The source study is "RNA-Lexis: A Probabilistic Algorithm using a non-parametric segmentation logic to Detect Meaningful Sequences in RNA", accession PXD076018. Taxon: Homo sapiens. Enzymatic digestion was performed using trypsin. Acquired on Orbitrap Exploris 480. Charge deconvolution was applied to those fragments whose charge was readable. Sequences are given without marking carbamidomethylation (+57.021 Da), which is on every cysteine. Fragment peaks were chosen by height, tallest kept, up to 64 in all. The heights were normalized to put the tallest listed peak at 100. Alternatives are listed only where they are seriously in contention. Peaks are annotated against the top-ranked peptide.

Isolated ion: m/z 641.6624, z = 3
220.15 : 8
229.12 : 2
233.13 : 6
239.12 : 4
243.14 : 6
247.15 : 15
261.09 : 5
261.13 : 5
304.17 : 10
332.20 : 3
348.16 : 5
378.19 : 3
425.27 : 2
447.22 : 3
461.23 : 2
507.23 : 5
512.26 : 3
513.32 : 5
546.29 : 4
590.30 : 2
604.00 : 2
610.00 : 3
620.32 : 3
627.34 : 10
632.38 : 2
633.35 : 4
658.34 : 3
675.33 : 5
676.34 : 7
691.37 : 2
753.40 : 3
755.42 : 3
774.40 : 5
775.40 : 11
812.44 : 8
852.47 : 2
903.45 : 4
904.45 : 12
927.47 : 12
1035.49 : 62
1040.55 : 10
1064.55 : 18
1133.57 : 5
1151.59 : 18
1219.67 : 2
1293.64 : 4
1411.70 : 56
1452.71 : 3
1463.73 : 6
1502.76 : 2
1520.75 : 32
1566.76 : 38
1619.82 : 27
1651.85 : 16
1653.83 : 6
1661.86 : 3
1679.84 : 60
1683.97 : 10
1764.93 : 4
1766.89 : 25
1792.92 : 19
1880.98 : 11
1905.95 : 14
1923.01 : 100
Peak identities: y3 at 425.27; y5 at 691.37; y7++ at 461.23; y12 at 1463.73; y13 at 1520.75; y14 at 1619.82; y15 at 1766.89; b2 at 304.17; y7-H2O at 903.45
Potential peptides:
- [Carbamyl]-IFVGGIKEDTEEHHLR - weak, 45%
- [Carbamyl]-LFVGGIKEDTEEHHLR - weak, 45%